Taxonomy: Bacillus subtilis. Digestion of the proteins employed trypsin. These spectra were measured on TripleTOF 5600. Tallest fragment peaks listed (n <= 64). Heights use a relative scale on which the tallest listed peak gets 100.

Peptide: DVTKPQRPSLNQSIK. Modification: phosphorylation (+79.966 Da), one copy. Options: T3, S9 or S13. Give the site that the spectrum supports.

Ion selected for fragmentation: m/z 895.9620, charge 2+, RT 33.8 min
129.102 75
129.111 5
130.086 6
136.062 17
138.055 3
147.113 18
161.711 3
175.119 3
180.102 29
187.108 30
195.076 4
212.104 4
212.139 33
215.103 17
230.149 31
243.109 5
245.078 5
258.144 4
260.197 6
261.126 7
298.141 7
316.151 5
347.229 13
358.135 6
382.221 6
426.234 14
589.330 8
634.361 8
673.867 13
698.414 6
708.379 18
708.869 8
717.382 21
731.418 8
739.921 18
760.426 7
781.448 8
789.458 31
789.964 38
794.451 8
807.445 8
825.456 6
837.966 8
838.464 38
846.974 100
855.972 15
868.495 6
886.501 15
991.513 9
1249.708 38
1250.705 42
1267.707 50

It is T3, and not S9, that fits y11++ at 634.361, y8 at 886.501 and y11 at 1267.707. The fragment evidence, y3 at 347.229, y8 at 886.501 and y11 at 1267.707, agrees with T3 but not with S13. T3 carries the modification: DVT[Phospho]KPQRPSLNQSIK.

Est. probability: 98%
Peak labels:
y1	147.11
y2	260.20
y3	347.23
y5	589.33
y8	886.50
y11	1267.71
y11++	634.36
y12++	698.41
b2	215.10
y1-H2O	129.10
y1-NH3	130.09
y8-H2O	868.50
y11-H2O	1249.71
y13-H3PO4++	739.92
b3-H3PO4	298.14
b4-H3PO4	426.23
b7-H3PO4	807.45
b12-H3PO4++	673.87
b13-H3PO4++	717.38
a2	187.11
prec-H3PO4++	846.97
int NQ	243.11
int PQR	382.22
y11-H2O isotope	1250.71